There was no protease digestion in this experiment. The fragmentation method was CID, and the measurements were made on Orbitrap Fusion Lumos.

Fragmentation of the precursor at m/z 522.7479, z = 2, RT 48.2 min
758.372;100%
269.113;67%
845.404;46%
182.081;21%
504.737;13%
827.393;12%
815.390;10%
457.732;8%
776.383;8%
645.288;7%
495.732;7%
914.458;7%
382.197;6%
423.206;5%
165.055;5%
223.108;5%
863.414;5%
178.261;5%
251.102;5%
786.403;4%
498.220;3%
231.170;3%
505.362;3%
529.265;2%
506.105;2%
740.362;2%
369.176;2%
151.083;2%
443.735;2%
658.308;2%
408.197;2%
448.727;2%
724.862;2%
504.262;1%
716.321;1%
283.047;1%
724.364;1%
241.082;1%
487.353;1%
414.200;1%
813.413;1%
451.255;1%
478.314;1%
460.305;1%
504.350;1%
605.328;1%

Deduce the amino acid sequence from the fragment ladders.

The precursor at m/z 522.7479, charge 2+, has a neutral mass of 1043.481 Da.

y fragments, read from the C-terminus, starting with one water and one proton (19.018):
y1 182.081: +163.063 = Y
y2 269.113: +87.032 = S
y3 382.197: +113.084 = L/I
y4 529.265: +147.068 = F
y5 658.308: +129.043 = E
y6 786.403: +128.095 = K
Beyond the last y ion, up to the whole peptide (MH+): 258.09 = possibly E + E

b ions read from the N-terminal end; the starting point is a proton (1.007):
b? 776.383: +775.376 = residues left unassigned
b? 863.414: +87.031 = S
MH+ - H2O - last b ion: 163.06 = Y

Sequence with mass gaps: [gap 258.09]KEFLSY. I and L are not distinguished.

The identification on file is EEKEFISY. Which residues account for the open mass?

258.09: EE, 258.085 by calculation
The whole peptide comes to 1043.481 Da, against 1043.481 measured.

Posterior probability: 0.99
What each peak is:
y1	182.081
b2-H2O	241.082
y2-H2O	251.102
y2	269.113
b3-H2O	369.176
y3	382.197
b7-H2O^2	423.206
b4-H2O	498.220
y4	529.265
b5-H2O	645.288
y5	658.308
b6-H2O	758.372
b6	776.383
y6	786.403
b7-H2O	845.404
b7	863.414